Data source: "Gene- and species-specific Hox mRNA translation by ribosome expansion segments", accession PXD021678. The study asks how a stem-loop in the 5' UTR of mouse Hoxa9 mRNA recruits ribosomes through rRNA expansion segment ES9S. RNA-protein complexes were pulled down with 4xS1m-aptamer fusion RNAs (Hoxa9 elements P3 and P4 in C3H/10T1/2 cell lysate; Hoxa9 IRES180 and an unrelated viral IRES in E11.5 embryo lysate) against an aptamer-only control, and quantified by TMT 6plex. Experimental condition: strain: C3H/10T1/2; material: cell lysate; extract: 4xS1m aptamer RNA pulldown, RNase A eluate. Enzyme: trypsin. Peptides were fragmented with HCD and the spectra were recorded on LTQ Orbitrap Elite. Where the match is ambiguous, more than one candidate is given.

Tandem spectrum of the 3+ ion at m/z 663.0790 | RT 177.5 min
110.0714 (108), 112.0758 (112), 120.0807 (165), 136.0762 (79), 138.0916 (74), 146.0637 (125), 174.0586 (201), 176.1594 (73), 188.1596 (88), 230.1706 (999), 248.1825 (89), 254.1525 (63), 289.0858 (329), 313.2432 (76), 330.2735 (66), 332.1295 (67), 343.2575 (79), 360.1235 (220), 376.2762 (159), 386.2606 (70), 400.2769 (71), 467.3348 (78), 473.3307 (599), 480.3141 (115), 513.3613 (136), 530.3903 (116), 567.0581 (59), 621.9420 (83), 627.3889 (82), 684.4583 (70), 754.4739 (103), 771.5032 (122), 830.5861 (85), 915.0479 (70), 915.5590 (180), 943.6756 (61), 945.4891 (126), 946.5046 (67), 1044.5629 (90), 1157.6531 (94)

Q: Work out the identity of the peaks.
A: 146.06: a1; 174.06: b1; 230.17: whole tag; 289.09: b2; 332.13: a3; 360.12: b3; 376.28: y1; 473.33: y2; 513.36: y5-NH3++; 567.06: y9+++; 830.59: y3; 943.68: y4; 945.49: b6; 1044.56: b7; 1157.65: b8

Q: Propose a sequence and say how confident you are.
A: [Acetyl]-MDALDK[TMT6plex]VLK[TMT6plex]PK[TMT6plex], 99%